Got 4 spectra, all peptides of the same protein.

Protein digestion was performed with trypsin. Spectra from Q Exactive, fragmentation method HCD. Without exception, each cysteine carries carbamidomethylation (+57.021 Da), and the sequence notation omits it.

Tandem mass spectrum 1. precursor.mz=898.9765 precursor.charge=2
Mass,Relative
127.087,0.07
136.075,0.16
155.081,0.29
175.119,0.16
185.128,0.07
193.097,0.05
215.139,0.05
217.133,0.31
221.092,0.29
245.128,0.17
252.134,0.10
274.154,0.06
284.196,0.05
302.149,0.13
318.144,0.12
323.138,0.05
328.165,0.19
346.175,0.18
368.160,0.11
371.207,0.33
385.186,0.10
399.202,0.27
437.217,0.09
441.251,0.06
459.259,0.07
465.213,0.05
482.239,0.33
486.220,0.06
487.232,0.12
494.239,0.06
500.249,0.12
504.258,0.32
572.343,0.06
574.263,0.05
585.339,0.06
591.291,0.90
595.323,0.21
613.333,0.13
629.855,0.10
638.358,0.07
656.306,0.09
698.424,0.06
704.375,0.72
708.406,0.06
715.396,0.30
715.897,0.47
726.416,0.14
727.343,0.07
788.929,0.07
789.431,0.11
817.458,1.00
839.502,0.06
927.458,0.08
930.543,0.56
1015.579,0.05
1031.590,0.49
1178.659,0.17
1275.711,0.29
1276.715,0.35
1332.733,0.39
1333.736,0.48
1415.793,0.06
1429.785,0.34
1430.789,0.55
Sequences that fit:
- YGFPGPFTILISPTMR (prob. 99%)
Assigned peaks: 127.09: PG-CO internal, 136.08: Imm-Y, 155.08: PG internal, 175.12: y1, 193.10: a2, 215.14: TI internal, 217.13: FP-CO internal, 221.09: b2, 245.13: FP internal, 252.13: PGP internal, 302.15: GFP internal, 328.17: PFT-H2O internal, 346.18: PFT internal, 368.16: b3, 399.20: FPGP internal, 437.22: a4, 459.26: PFTI internal, 465.21: b4, 487.23: y4-NH3, 500.25: PGPFT internal, 504.26: y4, 572.34: PFTIL internal, 574.26: y5-NH3, 591.29: y5, 613.33: PGPFTI internal, 638.36: y11^2+, 704.38: y6, 715.40: y13^2+, 715.90: y13^2+ M+1, 788.93: y14^2+, 789.43: y14^2+ M+1, 817.46: y7, 930.54: y8, 1031.59: y9, 1178.66: y10, 1275.71: y11, 1276.72: y11 M+1, 1332.73: y12, 1333.74: y12 M+1, 1429.79: y13, 1430.79: y13 M+1

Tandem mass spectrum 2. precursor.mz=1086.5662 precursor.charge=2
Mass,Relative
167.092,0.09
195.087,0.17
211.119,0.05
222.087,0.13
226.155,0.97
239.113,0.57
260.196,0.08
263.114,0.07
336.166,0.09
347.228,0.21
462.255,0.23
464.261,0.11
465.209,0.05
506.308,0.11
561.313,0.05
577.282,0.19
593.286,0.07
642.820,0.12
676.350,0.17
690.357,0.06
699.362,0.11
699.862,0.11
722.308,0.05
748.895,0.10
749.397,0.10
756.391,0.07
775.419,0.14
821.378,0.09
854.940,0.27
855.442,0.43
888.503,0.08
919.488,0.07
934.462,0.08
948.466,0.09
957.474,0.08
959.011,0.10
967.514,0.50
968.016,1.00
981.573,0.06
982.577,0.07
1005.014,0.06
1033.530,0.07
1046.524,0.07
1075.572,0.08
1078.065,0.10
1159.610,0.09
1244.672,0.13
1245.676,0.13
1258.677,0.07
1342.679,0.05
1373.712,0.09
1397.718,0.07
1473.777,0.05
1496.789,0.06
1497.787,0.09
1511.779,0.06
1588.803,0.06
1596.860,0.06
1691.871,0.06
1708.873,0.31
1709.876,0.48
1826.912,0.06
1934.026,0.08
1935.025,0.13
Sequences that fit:
- THPKPTHEGAEVIVVDDSIK (prob. 99%)
Assigned peaks: 211.12: a2, 226.16: PK internal, 239.11: b2, 260.20: y2, 336.17: b3, 347.23: y3, 462.26: y4, 464.26: b4, 465.21: PTHE internal, 561.31: b5, 577.28: y5, 593.29: b11^2+, 642.82: b12^2+, 676.35: y6, 690.36: b13-H2O^2+, 699.36: b13^2+, 699.86: b13^2+ M+1, 748.90: b14^2+, 749.40: b14^2+ M+1, 775.42: y7, 854.94: y16^2+, 855.44: y16^2+ M+1, 888.50: y8, 948.47: b18-NH3^2+, 967.51: y18^2+, 968.02: y18^2+ M+1, 1244.67: y12, 1245.68: y12 M+1, 1373.71: y13, 1397.72: b13, 1496.79: b14, 1497.79: b14 M+1, 1708.87: y16, 1709.88: y16 M+1, 1934.03: y18, 1935.03: y18 M+1

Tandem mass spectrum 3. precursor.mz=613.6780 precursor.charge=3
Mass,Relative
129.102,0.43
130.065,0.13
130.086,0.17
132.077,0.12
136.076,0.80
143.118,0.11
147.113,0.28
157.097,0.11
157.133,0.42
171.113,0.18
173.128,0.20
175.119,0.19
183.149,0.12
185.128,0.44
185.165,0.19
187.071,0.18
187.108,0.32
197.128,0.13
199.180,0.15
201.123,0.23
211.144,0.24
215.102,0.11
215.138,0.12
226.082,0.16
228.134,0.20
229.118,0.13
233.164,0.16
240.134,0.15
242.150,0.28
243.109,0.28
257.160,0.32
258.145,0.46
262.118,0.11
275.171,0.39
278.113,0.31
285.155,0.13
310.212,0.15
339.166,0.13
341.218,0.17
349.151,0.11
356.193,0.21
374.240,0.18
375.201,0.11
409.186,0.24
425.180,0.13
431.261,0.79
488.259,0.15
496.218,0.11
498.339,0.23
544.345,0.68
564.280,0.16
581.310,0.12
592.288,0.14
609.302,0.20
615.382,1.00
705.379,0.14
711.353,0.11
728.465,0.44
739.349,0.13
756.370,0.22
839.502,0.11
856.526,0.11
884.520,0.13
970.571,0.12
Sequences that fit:
- LAYNFFINQLAIGVQK (prob. 99%)
Assigned peaks: 129.10: y1-H2O, 130.09: y1-NH3, 136.08: Imm-Y, 143.12: IG-CO internal, 147.11: y1, 157.10: GV internal, 157.13: a2, 171.11: IG internal, 185.13: b2, 228.13: IN internal, 242.15: QL internal, 243.11: NQ internal, 257.16: y2-H2O, 258.15: y2-NH3, 262.12: NF internal, 275.17: y2, 278.11: YN internal, 285.16: GVQ internal, 341.22: AIGV internal, 349.15: AYN internal, 356.19: INQ internal, 374.24: y3, 375.20: FIN internal, 409.19: NFF internal, 425.18: YNF internal, 431.26: y4, 496.22: AYNF internal, 544.35: y5, 581.31: a5, 609.30: b5, 615.38: y6, 728.47: y7, 739.35: b6-NH3, 756.37: b6, 839.50: y8-NH3, 856.53: y8, 970.57: y9

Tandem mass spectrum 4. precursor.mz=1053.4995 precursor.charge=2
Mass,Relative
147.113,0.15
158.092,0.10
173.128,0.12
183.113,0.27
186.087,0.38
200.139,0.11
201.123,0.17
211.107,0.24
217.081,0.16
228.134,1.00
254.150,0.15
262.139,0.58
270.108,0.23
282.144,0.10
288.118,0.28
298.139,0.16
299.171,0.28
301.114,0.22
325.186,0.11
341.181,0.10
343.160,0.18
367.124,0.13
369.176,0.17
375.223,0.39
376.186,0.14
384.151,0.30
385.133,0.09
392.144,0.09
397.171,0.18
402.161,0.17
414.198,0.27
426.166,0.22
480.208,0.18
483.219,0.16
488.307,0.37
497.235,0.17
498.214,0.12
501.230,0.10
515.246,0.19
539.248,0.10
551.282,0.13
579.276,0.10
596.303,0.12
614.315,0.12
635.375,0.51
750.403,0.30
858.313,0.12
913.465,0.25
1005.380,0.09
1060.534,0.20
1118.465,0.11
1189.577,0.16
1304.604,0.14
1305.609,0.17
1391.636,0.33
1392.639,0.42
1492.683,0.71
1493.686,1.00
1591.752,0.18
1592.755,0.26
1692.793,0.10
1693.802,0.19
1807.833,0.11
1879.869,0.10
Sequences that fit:
- LNADTVTSDEFYDFLIDK (prob. 99%)
Assigned peaks: 147.11: y1, 158.09: NA-CO internal, 173.13: TV-CO internal, 183.11: TV-H2O internal, 186.09: NA internal, 200.14: a2, 201.12: TV internal, 211.11: b2-NH3, 217.08: DT internal, 228.13: b2, 262.14: y2, 270.11: ADT-H2O internal, 282.14: b3-NH3, 288.12: ADT internal, 299.17: b3, 301.11: NAD internal, 375.22: y3, 376.19: DFL internal, 392.14: DEF internal, 397.17: b4-NH3, 402.16: NADT internal, 414.20: b4, 426.17: FYD internal, 488.31: y4, 497.24: b5-H2O, 498.21: b5-NH3, 515.25: b5, 539.25: YDFL internal, 596.30: b6-H2O, 614.32: b6, 635.38: y5, 750.40: y6, 913.47: y7, 1060.53: y8, 1189.58: y9, 1304.60: y10, 1305.61: y10 M+1, 1391.64: y11, 1392.64: y11 M+1, 1492.68: y12, 1493.69: y12 M+1, 1591.75: y13, 1592.76: y13 M+1, 1692.79: y14, 1693.80: y14 M+1, 1807.83: y15

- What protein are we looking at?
  Fe-S oxidoreductase (COPRO5265_1239, B5Y9U8, Coprothermobacter proteolyticus).

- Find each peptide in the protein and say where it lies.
  LAYNFFINQLAIGVQK (78-93), YGFPGPFTILISPTMR (101-116), LNADTVTSDEFYDFLIDK (252-269), THPKPTHEGAEVIVVDDSIK (404-423).

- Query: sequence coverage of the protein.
  Covered: 70 of 477 residues = 15%.